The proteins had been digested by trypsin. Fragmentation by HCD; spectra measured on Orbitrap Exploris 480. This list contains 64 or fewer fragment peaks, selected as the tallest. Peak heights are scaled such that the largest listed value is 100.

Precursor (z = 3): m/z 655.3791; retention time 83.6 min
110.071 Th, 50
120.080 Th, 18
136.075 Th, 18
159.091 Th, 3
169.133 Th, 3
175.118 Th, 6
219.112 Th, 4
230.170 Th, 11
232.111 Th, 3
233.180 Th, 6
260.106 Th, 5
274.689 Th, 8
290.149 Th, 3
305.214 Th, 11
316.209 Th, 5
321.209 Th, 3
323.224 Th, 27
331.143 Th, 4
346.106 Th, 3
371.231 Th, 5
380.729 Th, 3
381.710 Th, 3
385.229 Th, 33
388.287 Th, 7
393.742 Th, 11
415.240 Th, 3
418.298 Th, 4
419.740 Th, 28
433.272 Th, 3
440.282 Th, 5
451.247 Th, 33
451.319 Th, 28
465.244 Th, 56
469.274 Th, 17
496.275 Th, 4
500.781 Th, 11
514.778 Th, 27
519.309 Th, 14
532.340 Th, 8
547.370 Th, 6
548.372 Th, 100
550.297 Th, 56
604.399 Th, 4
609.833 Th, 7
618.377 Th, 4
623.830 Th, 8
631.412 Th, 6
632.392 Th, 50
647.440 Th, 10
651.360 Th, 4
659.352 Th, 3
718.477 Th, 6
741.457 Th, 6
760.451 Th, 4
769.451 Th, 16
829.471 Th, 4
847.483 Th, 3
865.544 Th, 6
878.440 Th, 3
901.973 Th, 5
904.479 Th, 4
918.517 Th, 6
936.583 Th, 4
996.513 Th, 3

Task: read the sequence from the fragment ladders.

Given a precursor m/z of 655.3791 and a charge of 3+, the neutral mass equals 1963.115 Da.

y ions, from the C-terminus, starting at water plus a proton (19.018):
y1 451.319: +432.301 = K(+304.21)
y2 548.372: +97.053 = P
y3 647.440: +99.068 = V
y4 718.477: +71.037 = A
y5 865.544: +147.067 = F
y6 936.583: +71.039 = A
Last y ion to MH+: 1027.54 = an unread stretch

Stepping through the b ions from the N-terminus, beginning from a proton (1.007):
b2 519.309: +518.302 = maybe D + V, after taking off the terminal +304.21; order not shown
b3 632.392: +113.083 = L/I
b4 769.451: +137.059 = H

Across the two ladders, b 769.451 to the complement of y 936.583: 259.10 = maybe C(+57.02) + V, or M + Q; order not shown

Combined: {518.302}LH{259.10}AFAVPK(tmtpro). These steps give only the mass of each gap. Read L as L or I.

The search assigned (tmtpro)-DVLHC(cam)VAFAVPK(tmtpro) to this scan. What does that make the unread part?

Gap 518.302 -> (tmtpro)-DV (518.303)
Gap 259.10 -> C(cam)V (259.099)
The whole peptide comes to 1963.121 Da, against 1963.115 measured.

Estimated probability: 0.99
Fragment assignments:
y1 451.319
y2 548.372
y2^2 274.689
y3 647.440
y4 718.477
y5 865.544
y5^2 433.272
y6 936.583
b2 519.309
b3 632.392
b4 769.451
b4^2 385.229
b5^2 465.244
b6^2 514.778
b7^2 550.297
b8^2 623.830
b9^2 659.352
a3 604.399
a4 741.457
internal-AF 219.112
internal-C(cam)V-28 232.111
internal-C(cam)V 260.106
internal-AFA 290.149
internal-C(cam)VA 331.143
imm. H 110.071
imm. F 120.080
tag ion 305.214